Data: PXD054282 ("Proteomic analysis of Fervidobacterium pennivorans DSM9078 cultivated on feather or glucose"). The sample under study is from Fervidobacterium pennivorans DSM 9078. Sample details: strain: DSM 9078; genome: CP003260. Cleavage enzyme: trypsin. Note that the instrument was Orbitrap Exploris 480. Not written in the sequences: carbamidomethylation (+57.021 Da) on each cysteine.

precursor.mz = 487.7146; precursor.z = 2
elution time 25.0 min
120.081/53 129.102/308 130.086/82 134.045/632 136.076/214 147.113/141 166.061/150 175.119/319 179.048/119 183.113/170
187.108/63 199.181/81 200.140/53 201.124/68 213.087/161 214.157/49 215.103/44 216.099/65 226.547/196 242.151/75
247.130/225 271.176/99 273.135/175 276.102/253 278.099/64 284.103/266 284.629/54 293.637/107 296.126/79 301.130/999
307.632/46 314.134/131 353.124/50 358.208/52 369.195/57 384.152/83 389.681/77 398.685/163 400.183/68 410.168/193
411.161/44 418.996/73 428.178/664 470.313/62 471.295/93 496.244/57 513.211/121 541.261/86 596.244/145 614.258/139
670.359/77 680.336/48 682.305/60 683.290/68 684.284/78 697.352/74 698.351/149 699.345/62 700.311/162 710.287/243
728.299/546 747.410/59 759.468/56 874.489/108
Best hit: YHPDTNLD
Posterior probability: 0.98
Calculated monoisotopic mass: 973.4141 Da | Share of listed intensity explained: 48% | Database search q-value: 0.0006 | Source protein: Glutamate dehydrogenase (Ferpe_1357, H9UD41) | Location: 83-90 | Neutral mass: 973.415 Da | Peptide ends: one end was not made by the enzyme | Order not fixed by the main ion series: Y1-H2, P3-D4
Marked peaks: y1 = 134.05, imm. Y = 136.08, y2 = 247.13, a2 = 273.14, internal-PDT-18 = 296.13, b2 = 301.13, b5^2 = 307.63, internal-PDT = 314.13, internal-PDTN = 428.18, b4 = 513.21, internal-PDTNL = 541.26, b5-18 = 596.24, b5 = 614.26, a6 = 700.31, b6-18 = 710.29, b6 = 728.30